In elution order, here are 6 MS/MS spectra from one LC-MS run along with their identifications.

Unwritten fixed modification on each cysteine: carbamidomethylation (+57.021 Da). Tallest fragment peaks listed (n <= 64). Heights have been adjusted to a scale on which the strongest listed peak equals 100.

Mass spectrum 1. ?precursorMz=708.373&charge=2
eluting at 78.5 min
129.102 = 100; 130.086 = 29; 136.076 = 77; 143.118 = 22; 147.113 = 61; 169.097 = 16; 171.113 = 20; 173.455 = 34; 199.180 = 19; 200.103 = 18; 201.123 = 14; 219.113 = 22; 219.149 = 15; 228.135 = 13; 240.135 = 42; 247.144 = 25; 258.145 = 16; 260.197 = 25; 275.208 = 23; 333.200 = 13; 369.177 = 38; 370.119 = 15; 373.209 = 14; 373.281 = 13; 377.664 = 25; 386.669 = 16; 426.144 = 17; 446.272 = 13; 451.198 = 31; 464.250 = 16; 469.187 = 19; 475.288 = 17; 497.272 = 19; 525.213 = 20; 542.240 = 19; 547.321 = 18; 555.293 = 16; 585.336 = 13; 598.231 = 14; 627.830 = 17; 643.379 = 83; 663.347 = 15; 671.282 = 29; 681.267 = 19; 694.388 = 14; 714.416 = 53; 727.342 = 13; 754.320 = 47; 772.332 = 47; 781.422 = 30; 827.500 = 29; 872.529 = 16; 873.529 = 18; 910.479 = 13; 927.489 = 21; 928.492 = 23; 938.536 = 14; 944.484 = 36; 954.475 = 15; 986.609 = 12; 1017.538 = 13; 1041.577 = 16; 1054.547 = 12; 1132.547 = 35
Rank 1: LGIGMYSFTGNKK
Confidence: 99%
Competing matches: none close
Molecular formula: C64H102N16O18S; Calculated mass: 1414.7279 Da; Bond coverage: 9 of 12; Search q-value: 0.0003; Protein: Alanine racemase (alr, Q8RGA2); Position in protein: 211-223; Order not shown by the fragments: L1-G2, G4-M5, G10-N11
Fragment assignments:
129.102 = 100 y1-H2O; 130.086 = 29 y1-NH3; 136.076 = 77 immonium Y; 143.118 = 22 a2; 147.113 = 61 y1; 169.097 = 16 ?; 171.113 = 20 b2; 173.455 = 34 ?; 199.180 = 19 ?; 200.103 = 18 ?; 201.123 = 14 ?; 219.113 = 22 ?; 219.149 = 15 ?; 228.135 = 13 internal-GIG; 240.135 = 42 ?; 247.144 = 25 ?; 258.145 = 16 ?; 260.197 = 25 ?; 275.208 = 23 y2; 333.200 = 13 ?; 369.177 = 38 ?; 370.119 = 15 ?; 373.209 = 14 ?; 373.281 = 13 ?; 377.664 = 25 ?; 386.669 = 16 ?; 426.144 = 17 ?; 446.272 = 13 y4; 451.198 = 31 ?; 464.250 = 16 ?; 469.187 = 19 ?; 475.288 = 17 ?; 497.272 = 19 ?; 525.213 = 20 ?; 542.240 = 19 ?; 547.321 = 18 y5; 555.293 = 16 ?; 585.336 = 13 ?; 598.231 = 14 ?; 627.830 = 17 ?; 643.379 = 83 ?; 663.347 = 15 ?; 671.282 = 29 ?; 681.267 = 19 ?; 694.388 = 14 y6; 714.416 = 53 ?; 727.342 = 13 ?; 754.320 = 47 ?; 772.332 = 47 ?; 781.422 = 30 y7; 827.500 = 29 ?; 872.529 = 16 ?; 873.529 = 18 ?; 910.479 = 13 ?; 927.489 = 21 ?; 928.492 = 23 ?; 938.536 = 14 ?; 944.484 = 36 y8; 954.475 = 15 ?; 986.609 = 12 ?; 1017.538 = 13 ?; 1041.577 = 16 ?; 1054.547 = 12 ?; 1132.547 = 35 y10

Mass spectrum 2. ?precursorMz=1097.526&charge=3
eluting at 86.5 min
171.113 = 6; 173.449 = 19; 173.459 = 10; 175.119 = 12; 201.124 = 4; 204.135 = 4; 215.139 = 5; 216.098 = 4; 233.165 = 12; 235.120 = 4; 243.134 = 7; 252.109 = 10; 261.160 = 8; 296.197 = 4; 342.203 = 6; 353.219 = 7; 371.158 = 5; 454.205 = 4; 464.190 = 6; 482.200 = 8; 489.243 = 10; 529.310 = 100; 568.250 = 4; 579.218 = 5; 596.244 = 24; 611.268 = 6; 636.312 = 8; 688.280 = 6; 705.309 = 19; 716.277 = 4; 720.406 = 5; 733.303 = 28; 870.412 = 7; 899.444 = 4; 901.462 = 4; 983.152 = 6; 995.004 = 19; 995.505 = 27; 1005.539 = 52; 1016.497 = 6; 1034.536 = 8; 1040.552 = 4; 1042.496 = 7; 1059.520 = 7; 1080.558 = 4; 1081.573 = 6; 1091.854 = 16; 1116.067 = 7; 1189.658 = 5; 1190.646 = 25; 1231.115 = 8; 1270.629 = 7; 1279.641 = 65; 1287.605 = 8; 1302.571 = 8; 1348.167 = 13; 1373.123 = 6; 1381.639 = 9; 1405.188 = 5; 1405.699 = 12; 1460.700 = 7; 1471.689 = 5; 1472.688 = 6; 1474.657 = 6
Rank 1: NETHNHPTEIEPFGGASTCLGGAIRDPLSGR
Confidence: 90%
Competing matches: none close
Molecular formula: C138H216N44O48S; Calculated mass: 3289.5534 Da; Bond coverage: 10 of 30; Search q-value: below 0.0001; Protein: Phosphoribosylformylglycinamidine synthase (purL, D5RA32); Position in protein: 327-357; Order not shown by the fragments: N1-E2, T3-H4, T8-E9, P12-D26, P27-G30
Fragment assignments:
171.113 = 6 internal-LG; 173.449 = 19 ?; 173.459 = 10 ?; 175.119 = 12 y1; 201.124 = 4 internal-LS; 204.135 = 4 ?; 215.139 = 5 internal-EI-CO; 216.098 = 4 a2; 233.165 = 12 ?; 235.120 = 4 internal-HP; 243.134 = 7 internal-EI; 252.109 = 10 internal-HN; 261.160 = 8 ?; 296.197 = 4 ?; 342.203 = 6 ?; 353.219 = 7 ?; 371.158 = 5 ?; 454.205 = 4 a4; 464.190 = 6 b4-H2O; 482.200 = 8 b4; 489.243 = 10 ?; 529.310 = 100 y5; 568.250 = 4 a5; 579.218 = 5 b5-NH3; 596.244 = 24 b5; 611.268 = 6 ?; 636.312 = 8 ?; 688.280 = 6 ?; 705.309 = 19 a6; 716.277 = 4 b6-NH3; 720.406 = 5 ?; 733.303 = 28 b6; 870.412 = 7 ?; 899.444 = 4 ?; 901.462 = 4 ?; 983.152 = 6 ?; 995.004 = 19 y20++; 995.505 = 27 y20++ isotope; 1005.539 = 52 ?; 1016.497 = 6 y29+++; 1034.536 = 8 ?; 1040.552 = 4 ?; 1042.496 = 7 ?; 1059.520 = 7 y21++; 1080.558 = 4 ?; 1081.573 = 6 y11-NH3; 1091.854 = 16 prec-NH3+++; 1116.067 = 7 y22++; 1189.658 = 5 ?; 1190.646 = 25 ?; 1231.115 = 8 y24++; 1270.629 = 7 y25-H2O++; 1279.641 = 65 y25++; 1287.605 = 8 ?; 1302.571 = 8 b11; 1348.167 = 13 y26++; 1373.123 = 6 b26-NH3++; 1381.639 = 9 b26++; 1405.188 = 5 y27++; 1405.699 = 12 y27++ isotope; 1460.700 = 7 ?; 1471.689 = 5 ?; 1472.688 = 6 ?; 1474.657 = 6 ?

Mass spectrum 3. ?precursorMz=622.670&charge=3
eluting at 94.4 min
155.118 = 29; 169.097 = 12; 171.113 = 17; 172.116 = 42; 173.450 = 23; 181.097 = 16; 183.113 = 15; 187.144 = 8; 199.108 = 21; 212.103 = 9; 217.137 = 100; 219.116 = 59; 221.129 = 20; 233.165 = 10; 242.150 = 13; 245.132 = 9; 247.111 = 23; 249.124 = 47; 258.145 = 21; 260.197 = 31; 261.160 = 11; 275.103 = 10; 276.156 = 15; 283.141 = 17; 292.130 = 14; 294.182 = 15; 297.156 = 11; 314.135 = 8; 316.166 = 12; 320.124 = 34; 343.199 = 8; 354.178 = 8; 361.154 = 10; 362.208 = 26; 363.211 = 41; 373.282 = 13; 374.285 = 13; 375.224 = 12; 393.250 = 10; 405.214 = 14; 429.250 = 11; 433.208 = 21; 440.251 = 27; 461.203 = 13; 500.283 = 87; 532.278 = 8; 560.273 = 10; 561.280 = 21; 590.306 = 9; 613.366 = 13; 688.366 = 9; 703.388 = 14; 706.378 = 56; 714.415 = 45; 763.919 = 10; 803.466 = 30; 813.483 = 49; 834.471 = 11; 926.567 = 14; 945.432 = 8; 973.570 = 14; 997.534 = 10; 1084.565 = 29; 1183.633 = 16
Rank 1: M(ox)VNPAINHGLPAFLVEK
Confidence: 90%
Competing matches: none close
Molecular formula: C85H136N22O23S; Calculated mass: 1864.9869 Da; Bond coverage: 6 of 16; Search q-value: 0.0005; Protein: Histidine ammonia-lyase (hutH, D5RDU3); Position in protein: 363-379; Order not shown by the fragments: M1-V2, P4-H8, G9-L10, P11-L14, E16-K17
Fragment assignments:
155.118 = 29 ?; 169.097 = 12 ?; 171.113 = 17 ?; 172.116 = 42 ?; 173.450 = 23 ?; 181.097 = 16 ?; 183.113 = 15 b2-CH4SO; 187.144 = 8 ?; 199.108 = 21 ?; 212.103 = 9 ?; 217.137 = 100 ?; 219.116 = 59 a2; 221.129 = 20 ?; 233.165 = 10 ?; 242.150 = 13 ?; 245.132 = 9 ?; 247.111 = 23 b2; 249.124 = 47 ?; 258.145 = 21 y2-H2O; 260.197 = 31 ?; 261.160 = 11 ?; 275.103 = 10 ?; 276.156 = 15 y2; 283.141 = 17 ?; 292.130 = 14 ?; 294.182 = 15 ?; 297.156 = 11 b3-CH4SO; 314.135 = 8 ?; 316.166 = 12 ?; 320.124 = 34 ?; 343.199 = 8 ?; 354.178 = 8 ?; 361.154 = 10 b3; 362.208 = 26 ?; 363.211 = 41 ?; 373.282 = 13 ?; 374.285 = 13 ?; 375.224 = 12 y3; 393.250 = 10 ?; 405.214 = 14 ?; 429.250 = 11 ?; 433.208 = 21 ?; 440.251 = 27 ?; 461.203 = 13 ?; 500.283 = 87 ?; 532.278 = 8 ?; 560.273 = 10 ?; 561.280 = 21 ?; 590.306 = 9 ?; 613.366 = 13 ?; 688.366 = 9 ?; 703.388 = 14 ?; 706.378 = 56 ?; 714.415 = 45 ?; 763.919 = 10 ?; 803.466 = 30 y7; 813.483 = 49 ?; 834.471 = 11 ?; 926.567 = 14 ?; 945.432 = 8 ?; 973.570 = 14 y9; 997.534 = 10 ?; 1084.565 = 29 ?; 1183.633 = 16 ?

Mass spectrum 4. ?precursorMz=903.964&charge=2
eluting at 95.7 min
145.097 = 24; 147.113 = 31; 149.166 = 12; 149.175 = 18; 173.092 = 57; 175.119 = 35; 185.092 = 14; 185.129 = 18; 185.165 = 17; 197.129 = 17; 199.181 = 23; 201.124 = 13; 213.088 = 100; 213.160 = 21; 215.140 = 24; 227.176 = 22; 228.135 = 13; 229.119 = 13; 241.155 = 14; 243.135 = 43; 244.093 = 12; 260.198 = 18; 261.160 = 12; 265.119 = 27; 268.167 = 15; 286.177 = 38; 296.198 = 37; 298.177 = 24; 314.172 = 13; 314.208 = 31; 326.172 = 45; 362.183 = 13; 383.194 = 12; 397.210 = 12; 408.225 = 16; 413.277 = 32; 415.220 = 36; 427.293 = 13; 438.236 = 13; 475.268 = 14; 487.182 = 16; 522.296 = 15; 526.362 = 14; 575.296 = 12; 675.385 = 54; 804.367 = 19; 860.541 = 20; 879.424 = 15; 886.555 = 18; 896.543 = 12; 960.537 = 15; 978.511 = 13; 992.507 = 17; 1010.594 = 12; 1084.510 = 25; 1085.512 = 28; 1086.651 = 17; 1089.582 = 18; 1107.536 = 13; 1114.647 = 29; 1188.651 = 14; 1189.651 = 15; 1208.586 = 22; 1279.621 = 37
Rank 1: TALEIATDLNNEEFVK
Confidence: 99%
Competing matches: none close
Molecular formula: C79H127N19O29; Calculated mass: 1805.9047 Da; Bond coverage: 10 of 15; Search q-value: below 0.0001; Protein: Ankyrin repeat protein (HMPREF0397_0783, D5RC48); Position in protein: 463-478; Order not shown by the fragments: T1-A2, N10-E12, E13-V15
Fragment assignments:
145.097 = 24 a2; 147.113 = 31 y1; 149.166 = 12 ?; 149.175 = 18 ?; 173.092 = 57 b2; 175.119 = 35 ?; 185.092 = 14 ?; 185.129 = 18 ?; 185.165 = 17 ?; 197.129 = 17 ?; 199.181 = 23 ?; 201.124 = 13 ?; 213.088 = 100 ?; 213.160 = 21 ?; 215.140 = 24 ?; 227.176 = 22 ?; 228.135 = 13 ?; 229.119 = 13 ?; 241.155 = 14 ?; 243.135 = 43 ?; 244.093 = 12 ?; 260.198 = 18 ?; 261.160 = 12 ?; 265.119 = 27 ?; 268.167 = 15 b3-H2O; 286.177 = 38 b3; 296.198 = 37 ?; 298.177 = 24 ?; 314.172 = 13 internal-ALE; 314.208 = 31 ?; 326.172 = 45 ?; 362.183 = 13 ?; 383.194 = 12 ?; 397.210 = 12 b4-H2O; 408.225 = 16 ?; 413.277 = 32 ?; 415.220 = 36 b4; 427.293 = 13 ?; 438.236 = 13 ?; 475.268 = 14 ?; 487.182 = 16 internal-NNEE; 522.296 = 15 y4; 526.362 = 14 ?; 575.296 = 12 ?; 675.385 = 54 ?; 804.367 = 19 ?; 860.541 = 20 ?; 879.424 = 15 y7; 886.555 = 18 ?; 896.543 = 12 ?; 960.537 = 15 ?; 978.511 = 13 ?; 992.507 = 17 y8; 1010.594 = 12 ?; 1084.510 = 25 ?; 1085.512 = 28 ?; 1086.651 = 17 ?; 1089.582 = 18 ?; 1107.536 = 13 y9; 1114.647 = 29 ?; 1188.651 = 14 ?; 1189.651 = 15 ?; 1208.586 = 22 y10; 1279.621 = 37 y11

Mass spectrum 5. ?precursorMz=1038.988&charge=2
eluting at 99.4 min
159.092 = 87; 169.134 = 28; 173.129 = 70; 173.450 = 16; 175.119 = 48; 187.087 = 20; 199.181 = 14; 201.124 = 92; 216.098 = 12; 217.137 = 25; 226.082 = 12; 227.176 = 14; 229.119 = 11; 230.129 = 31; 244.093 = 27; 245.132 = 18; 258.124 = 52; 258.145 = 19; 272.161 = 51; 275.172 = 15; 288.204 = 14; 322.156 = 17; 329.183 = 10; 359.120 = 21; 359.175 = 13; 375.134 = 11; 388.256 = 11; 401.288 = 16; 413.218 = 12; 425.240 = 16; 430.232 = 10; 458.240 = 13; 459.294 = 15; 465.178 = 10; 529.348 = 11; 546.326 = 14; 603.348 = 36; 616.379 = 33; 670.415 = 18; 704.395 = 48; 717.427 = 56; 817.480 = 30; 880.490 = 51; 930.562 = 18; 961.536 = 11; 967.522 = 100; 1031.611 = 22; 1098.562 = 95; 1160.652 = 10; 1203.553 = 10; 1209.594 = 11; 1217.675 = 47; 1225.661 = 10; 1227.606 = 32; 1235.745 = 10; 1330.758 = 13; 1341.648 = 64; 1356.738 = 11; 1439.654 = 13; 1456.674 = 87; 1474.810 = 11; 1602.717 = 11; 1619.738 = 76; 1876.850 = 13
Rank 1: TVAWYDNEMSYTSQLIR
Confidence: 99%
Competing matches: none close
Molecular formula: C92H137N23O30S; Calculated mass: 2075.9622 Da; Bond coverage: 15 of 16; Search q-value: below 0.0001; Protein: Glyceraldehyde-3-phosphate dehydrogenase (gap, D5RAR0); Position in protein: 309-325; Order not shown by the fragments: T1-V2
Fragment assignments:
159.092 = 87 immonium W; 169.134 = 28 ?; 173.129 = 70 a2; 173.450 = 16 ?; 175.119 = 48 y1; 187.087 = 20 ?; 199.181 = 14 internal-LI-CO; 201.124 = 92 b2; 216.098 = 12 internal-SQ; 217.137 = 25 ?; 226.082 = 12 internal-NE-H2O; 227.176 = 14 internal-LI; 229.119 = 11 ?; 230.129 = 31 internal-AW-CO; 244.093 = 27 internal-NE; 245.132 = 18 ?; 258.124 = 52 internal-AW; 258.145 = 19 ?; 272.161 = 51 b3; 275.172 = 15 ?; 288.204 = 14 y2; 322.156 = 17 ?; 329.183 = 10 internal-SQL; 359.120 = 21 internal-DNE; 359.175 = 13 ?; 375.134 = 11 internal-NEM; 388.256 = 11 ?; 401.288 = 16 y3; 413.218 = 12 ?; 425.240 = 16 ?; 430.232 = 10 internal-TSQL; 458.240 = 13 b4; 459.294 = 15 ?; 465.178 = 10 internal-WYD; 529.348 = 11 y4; 546.326 = 14 ?; 603.348 = 36 ?; 616.379 = 33 y5; 670.415 = 18 ?; 704.395 = 48 ?; 717.427 = 56 y6; 817.480 = 30 ?; 880.490 = 51 y7; 930.562 = 18 ?; 961.536 = 11 ?; 967.522 = 100 y8; 1031.611 = 22 ?; 1098.562 = 95 y9; 1160.652 = 10 ?; 1203.553 = 10 ?; 1209.594 = 11 y10-H2O; 1217.675 = 47 ?; 1225.661 = 10 ?; 1227.606 = 32 y10; 1235.745 = 10 ?; 1330.758 = 13 ?; 1341.648 = 64 y11; 1356.738 = 11 ?; 1439.654 = 13 y12-NH3; 1456.674 = 87 y12; 1474.810 = 11 ?; 1602.717 = 11 y13-NH3; 1619.738 = 76 y13; 1876.850 = 13 y15
Likely also present: LMNEDGSLGETLLTGSALQK (2+, m/z 1039.03): b2 245.13, y2 275.17, b3 359.18, y3 388.26, y4 459.29, y5 546.33, y6 603.35, y7 704.40, y8 817.48, y9 930.56, y10 1031.61, y11 1160.65, y12 1217.68, y13 1330.76, y15 1474.81

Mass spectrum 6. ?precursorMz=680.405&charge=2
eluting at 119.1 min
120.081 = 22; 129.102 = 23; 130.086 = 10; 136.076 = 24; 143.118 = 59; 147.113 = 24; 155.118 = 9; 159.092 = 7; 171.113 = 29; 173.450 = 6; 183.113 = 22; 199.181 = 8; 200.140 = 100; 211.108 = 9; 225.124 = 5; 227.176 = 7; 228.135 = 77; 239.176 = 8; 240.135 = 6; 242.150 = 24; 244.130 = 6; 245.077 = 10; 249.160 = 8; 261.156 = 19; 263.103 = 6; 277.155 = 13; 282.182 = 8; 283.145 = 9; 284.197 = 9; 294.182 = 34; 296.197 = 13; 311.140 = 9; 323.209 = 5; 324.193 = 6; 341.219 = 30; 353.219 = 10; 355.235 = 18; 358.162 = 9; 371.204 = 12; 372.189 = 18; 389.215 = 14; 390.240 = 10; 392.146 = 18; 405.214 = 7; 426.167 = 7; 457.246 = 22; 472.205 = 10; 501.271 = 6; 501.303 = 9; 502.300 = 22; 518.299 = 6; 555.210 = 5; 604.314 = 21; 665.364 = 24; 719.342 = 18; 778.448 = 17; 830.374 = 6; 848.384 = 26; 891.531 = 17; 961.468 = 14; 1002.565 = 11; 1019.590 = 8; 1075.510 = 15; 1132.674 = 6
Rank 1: NLLQLLYLQNK
Confidence: 99%
Competing matches: none close
Molecular formula: C63H106N16O17; Calculated mass: 1358.7922 Da; Bond coverage: 9 of 10; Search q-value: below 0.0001; Protein: Tetratricopeptide repeat protein (HMPREF0397_0523, D5RBD8); Position in protein: 100-110; Order not shown by the fragments: N1-L2
Fragment assignments:
120.081 = 22 ?; 129.102 = 23 y1-H2O; 130.086 = 10 y1-NH3; 136.076 = 24 immonium Y; 143.118 = 59 ?; 147.113 = 24 y1; 155.118 = 9 ?; 159.092 = 7 ?; 171.113 = 29 ?; 173.450 = 6 ?; 183.113 = 22 ?; 199.181 = 8 internal-LL-CO; 200.140 = 100 a2; 211.108 = 9 b2-NH3; 225.124 = 5 ?; 227.176 = 7 internal-LL; 228.135 = 77 b2; 239.176 = 8 ?; 240.135 = 6 ?; 242.150 = 24 internal-LQ; 244.130 = 6 y2-NH3; 245.077 = 10 ?; 249.160 = 8 internal-LY-CO; 261.156 = 19 y2; 263.103 = 6 ?; 277.155 = 13 internal-LY; 282.182 = 8 ?; 283.145 = 9 ?; 284.197 = 9 ?; 294.182 = 34 ?; 296.197 = 13 ?; 311.140 = 9 ?; 323.209 = 5 b3-H2O; 324.193 = 6 b3-NH3; 341.219 = 30 b3; 353.219 = 10 ?; 355.235 = 18 internal-LLQ; 358.162 = 9 ?; 371.204 = 12 y3-H2O; 372.189 = 18 y3-NH3; 389.215 = 14 y3; 390.240 = 10 internal-LLY; 392.146 = 18 ?; 405.214 = 7 internal-YLQ; 426.167 = 7 ?; 457.246 = 22 ?; 472.205 = 10 ?; 501.271 = 6 ?; 501.303 = 9 ?; 502.300 = 22 y4; 518.299 = 6 internal-QLLY; 555.210 = 5 ?; 604.314 = 21 ?; 665.364 = 24 y5; 719.342 = 18 ?; 778.448 = 17 y6; 830.374 = 6 ?; 848.384 = 26 ?; 891.531 = 17 y7; 961.468 = 14 ?; 1002.565 = 11 y8-NH3; 1019.590 = 8 y8; 1075.510 = 15 ?; 1132.674 = 6 y9
Likely also present: GLLNIEDFYFK (2+, m/z 679.85): b2 171.11, b3 284.20, y2 294.18, y3 457.25, y4 604.31, y5 719.34, y6 848.38, y7 961.47, y8 1075.51

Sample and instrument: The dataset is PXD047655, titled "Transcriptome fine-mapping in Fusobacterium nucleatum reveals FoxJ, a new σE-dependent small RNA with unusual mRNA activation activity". Taxonomy: Fusobacterium nucleatum subsp. nucleatum ATCC 23726. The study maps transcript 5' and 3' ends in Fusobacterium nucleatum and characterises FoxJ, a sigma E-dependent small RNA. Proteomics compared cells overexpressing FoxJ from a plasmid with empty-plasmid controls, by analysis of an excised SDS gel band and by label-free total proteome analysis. Sample conditions: strain: ATCC 23726; material: cells; genome: NZ_CP028109.1. Proteolysis was carried out with trypsin. Acquisition details: instrument Orbitrap Fusion, fragmentation HCD.